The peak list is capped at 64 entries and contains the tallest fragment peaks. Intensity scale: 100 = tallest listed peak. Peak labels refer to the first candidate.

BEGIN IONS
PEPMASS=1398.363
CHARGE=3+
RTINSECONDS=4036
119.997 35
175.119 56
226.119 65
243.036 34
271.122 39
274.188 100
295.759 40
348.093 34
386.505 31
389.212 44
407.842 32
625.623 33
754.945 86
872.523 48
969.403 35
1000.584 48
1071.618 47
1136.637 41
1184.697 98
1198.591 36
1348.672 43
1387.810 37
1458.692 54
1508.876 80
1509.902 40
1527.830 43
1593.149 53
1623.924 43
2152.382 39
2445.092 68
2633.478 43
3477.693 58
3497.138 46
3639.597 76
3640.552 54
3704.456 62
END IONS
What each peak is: 175.12 (y1 +R) | 274.19 (y2 +V) | 389.21 (y3 +D) | 872.52 (y7) | 1000.58 (y8 +Q) | 1071.62 (y9 +A) | 1184.70 (y10 +L) | 1508.88 (y13 +PQV) | 754.95 (y13 2+) | 1623.92 (y14 +D)
Best match: LAGNNPQGGSQQQQQQQQNMLSGFDPQVLAQALK[Carboxymethyl]IDVR, 0.35 or other, 0.65

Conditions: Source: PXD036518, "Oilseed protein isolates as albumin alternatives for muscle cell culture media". Experimental condition: organism: Brassica napus; material: rapeseed protein isolate; extract: alkaline extraction, acid precipitation, soluble at pH 7.2, ultrafiltration 3 kDa. Protease for the digest: trypsin. Run on Orbitrap Exploris 480, fragmented with HCD.